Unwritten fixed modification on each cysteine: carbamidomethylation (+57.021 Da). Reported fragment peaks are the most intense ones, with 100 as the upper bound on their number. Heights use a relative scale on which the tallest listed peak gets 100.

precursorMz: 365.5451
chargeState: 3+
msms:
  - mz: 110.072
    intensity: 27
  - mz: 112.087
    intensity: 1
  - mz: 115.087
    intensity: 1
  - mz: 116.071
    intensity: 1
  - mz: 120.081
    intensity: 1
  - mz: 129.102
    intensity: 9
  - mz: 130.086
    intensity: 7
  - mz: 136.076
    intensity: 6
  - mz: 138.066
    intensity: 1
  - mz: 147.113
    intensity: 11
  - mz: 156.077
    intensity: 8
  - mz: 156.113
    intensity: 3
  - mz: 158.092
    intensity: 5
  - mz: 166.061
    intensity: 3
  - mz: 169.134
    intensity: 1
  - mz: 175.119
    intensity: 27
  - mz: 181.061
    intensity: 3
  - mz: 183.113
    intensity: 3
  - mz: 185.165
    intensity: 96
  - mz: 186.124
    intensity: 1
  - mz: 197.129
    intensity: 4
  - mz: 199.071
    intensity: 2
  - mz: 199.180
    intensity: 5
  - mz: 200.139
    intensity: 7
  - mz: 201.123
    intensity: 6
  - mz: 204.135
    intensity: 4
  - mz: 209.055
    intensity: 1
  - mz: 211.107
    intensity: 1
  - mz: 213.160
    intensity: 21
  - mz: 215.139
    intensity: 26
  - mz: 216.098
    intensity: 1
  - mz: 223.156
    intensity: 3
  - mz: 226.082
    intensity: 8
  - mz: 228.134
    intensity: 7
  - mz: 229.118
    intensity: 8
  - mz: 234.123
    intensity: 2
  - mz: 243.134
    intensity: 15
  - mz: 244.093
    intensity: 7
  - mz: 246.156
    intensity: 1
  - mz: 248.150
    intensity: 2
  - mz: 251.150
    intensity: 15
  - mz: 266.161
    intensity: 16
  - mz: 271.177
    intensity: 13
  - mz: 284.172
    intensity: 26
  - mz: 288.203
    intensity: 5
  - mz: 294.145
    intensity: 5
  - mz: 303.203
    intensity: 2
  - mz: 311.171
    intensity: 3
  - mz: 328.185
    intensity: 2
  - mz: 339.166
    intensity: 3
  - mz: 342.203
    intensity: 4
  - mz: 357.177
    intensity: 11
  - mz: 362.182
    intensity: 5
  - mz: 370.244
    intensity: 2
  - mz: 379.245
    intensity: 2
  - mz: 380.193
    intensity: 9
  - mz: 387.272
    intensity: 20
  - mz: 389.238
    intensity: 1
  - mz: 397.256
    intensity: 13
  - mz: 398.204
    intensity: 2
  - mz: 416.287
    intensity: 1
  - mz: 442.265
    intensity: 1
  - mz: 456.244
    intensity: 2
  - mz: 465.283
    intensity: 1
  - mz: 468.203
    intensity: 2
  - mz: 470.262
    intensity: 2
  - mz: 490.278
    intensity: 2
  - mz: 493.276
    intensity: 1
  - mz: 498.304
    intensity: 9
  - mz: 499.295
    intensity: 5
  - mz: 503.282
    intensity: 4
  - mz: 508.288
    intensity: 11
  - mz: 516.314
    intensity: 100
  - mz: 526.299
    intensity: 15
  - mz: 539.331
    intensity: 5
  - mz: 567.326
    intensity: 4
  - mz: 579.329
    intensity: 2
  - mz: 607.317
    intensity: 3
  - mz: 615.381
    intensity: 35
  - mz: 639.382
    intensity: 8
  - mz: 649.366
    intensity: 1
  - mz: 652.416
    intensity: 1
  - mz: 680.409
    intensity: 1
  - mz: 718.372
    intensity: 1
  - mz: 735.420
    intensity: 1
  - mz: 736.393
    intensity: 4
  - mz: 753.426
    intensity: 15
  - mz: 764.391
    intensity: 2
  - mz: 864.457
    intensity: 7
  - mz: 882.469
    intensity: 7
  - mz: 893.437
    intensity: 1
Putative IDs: {"VLENIELHK": "99%"}
Formula: C49H83N13O15
Precursor mass error: +0.3 ppm
Backbone bonds with an ion: 7 of 8
Stretches of unproven order: V1-L2
Peak annotations: imm(H) at 110.07, y1-H2O+ at 129.10, y1-NH3+ at 130.09, y1+ at 147.11, a2+ at 185.17, b2+ at 213.16, y2-H2O+ at 266.16, y2+ at 284.17, int LEN-H2O at 339.17, b3+ at 342.20, int LEN at 357.18, int ELH-H2O at 362.18, y3-H2O+ at 379.25, int ELH at 380.19, y3+ at 397.26, b4+ at 456.24, int LENI at 470.26, int IELH at 493.28, y4-H2O+ at 508.29, y4+ at 526.30, y5+ at 639.38, y6-H2O+ at 735.42, y6-NH3+ at 736.39, y6+ at 753.43, y7-H2O+ at 864.46, y7+ at 882.47

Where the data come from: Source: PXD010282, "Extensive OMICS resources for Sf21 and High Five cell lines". The study covers Spodoptera frugiperda and Trichoplusia ni. Sample details: strain: Sf21; material: cells; extract: tryptic peptides, high pH reversed-phase prefractionated; method: MaxQuant Andromeda peak list, HCD FTMS. Proteolysis was carried out with trypsin. These are deconvoluted peaks, so an ion of higher charge, the precursor included, can appear at its 1+ m/z.